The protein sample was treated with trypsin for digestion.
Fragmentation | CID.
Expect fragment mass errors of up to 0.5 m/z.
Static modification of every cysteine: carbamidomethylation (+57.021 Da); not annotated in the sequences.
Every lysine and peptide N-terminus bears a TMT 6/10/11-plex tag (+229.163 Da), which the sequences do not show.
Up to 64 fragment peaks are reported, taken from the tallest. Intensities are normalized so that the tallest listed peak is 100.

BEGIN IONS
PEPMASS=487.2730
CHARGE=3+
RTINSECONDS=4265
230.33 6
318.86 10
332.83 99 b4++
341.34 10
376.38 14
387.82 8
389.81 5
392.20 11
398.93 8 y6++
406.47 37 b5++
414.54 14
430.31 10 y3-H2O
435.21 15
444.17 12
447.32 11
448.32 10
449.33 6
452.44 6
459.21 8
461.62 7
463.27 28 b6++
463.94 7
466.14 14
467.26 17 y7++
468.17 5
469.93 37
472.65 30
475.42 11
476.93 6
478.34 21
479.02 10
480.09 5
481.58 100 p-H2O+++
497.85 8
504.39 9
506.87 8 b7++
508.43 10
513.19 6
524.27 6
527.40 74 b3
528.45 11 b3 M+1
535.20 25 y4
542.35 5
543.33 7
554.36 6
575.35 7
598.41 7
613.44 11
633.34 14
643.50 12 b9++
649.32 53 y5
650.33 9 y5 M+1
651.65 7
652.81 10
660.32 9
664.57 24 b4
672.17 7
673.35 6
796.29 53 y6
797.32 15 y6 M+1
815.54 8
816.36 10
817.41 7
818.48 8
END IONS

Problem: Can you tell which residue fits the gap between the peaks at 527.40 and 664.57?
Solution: The separation is 137.17, consistent with histidine (H) at residue mass 137.06.

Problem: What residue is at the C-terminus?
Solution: Arginine, symbol R.

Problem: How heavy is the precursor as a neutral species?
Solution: It comes to 1458.797 Da, via (m/z − 1.00728) × 3.

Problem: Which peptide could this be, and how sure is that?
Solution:
#1 ALLHFNSICR (prob. 0.99)

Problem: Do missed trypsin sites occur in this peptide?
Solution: The peptide contains none.